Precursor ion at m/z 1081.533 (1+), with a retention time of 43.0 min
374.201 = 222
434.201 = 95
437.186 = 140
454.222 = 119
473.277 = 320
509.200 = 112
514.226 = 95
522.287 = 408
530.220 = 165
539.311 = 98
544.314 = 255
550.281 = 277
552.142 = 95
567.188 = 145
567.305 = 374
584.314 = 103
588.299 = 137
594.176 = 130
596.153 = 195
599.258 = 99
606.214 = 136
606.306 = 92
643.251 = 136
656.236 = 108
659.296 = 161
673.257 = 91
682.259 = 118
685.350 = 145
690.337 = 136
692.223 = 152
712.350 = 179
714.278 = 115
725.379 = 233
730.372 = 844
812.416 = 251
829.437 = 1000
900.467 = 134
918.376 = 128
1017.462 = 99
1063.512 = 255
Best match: QLDPIYVAY, 0.90
Modifications: none | Calculated monoisotopic mass: 1080.5492 Da | Intensity explained: 56% | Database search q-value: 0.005 | Precursor neutral mass: 1080.526 Da | Residues the ladder does not order: Q1-D3
Peak identities:
mz,ion
374.201,PIY internal
454.222,b4
473.277,PIYV internal
539.311,a5
544.314,PIYVA internal
550.281,b5-NH3
567.305,b5
712.350,b6-H2O
725.379,y6
730.372,b6
812.416,b7-NH3
829.437,b7
900.467,b8
1063.512,precursor-H2O

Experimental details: Taxonomy: Homo sapiens. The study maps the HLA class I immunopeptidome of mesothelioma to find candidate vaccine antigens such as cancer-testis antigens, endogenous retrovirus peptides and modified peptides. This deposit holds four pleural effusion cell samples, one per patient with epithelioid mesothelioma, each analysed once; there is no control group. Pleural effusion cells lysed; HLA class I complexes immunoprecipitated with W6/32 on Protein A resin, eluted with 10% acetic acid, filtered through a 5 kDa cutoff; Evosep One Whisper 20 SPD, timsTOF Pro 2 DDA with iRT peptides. The sample: material: pleural effusion cells; clinical group: epithelioid malignant pleural mesothelioma; extract: HLA class I peptides (W6/32 immunoprecipitation). No digest: the peptides were measured without adding a protease. The instrument used was Bruker Daltonics timsTOF series.